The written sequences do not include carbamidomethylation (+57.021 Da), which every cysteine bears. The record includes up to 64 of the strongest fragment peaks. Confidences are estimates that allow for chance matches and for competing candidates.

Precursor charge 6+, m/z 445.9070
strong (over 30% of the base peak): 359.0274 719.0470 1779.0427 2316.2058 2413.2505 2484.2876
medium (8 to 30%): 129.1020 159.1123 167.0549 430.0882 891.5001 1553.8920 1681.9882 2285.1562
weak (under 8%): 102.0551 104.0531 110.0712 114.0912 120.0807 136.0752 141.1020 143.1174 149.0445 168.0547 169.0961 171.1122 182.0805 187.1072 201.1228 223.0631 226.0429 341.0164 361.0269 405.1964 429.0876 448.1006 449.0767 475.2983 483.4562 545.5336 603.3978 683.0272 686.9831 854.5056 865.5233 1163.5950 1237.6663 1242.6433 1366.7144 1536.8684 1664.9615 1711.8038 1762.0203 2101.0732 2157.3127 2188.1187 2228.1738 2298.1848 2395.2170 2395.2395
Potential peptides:
#1 SVAPSKAREYSKEGWEYVKARTK | 90%
Theoretical neutral mass: 2669.3925 Da | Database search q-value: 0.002 | Species: Homo sapiens | Neutral mass: 2669.398 Da
Peak assignments: 475.2983 is y4+, 603.3978 is y5+, 865.5233 is y7+, 1237.6663 is y10+, 1366.7144 is y11+, 2101.0732 is y17+, 2316.2058 is y19+, 2413.2505 is y20+, 2484.2876 is y21+, 1242.6433 is y21++, 187.1072 is b2+, 129.1020 is y1-H2O+, 2298.1848 is y19-H2O+, 2395.2395 is y20-H2O+, 169.0961 is b2-H2O+, 159.1123 is a2+, 102.0551 is E immonium, 136.0752 is Y immonium

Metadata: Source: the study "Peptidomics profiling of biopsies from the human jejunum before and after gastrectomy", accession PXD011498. Material from Homo sapiens was analysed. Recorded for this sample: material: jejunum biopsy tissue; extract: peptides, guanidine HCl homogenate, acetonitrile precipitation, HLB solid phase extraction, reduced and alkylated. Digestion: none; peptides measured without protease treatment. Instrument for these spectra: Q Exactive.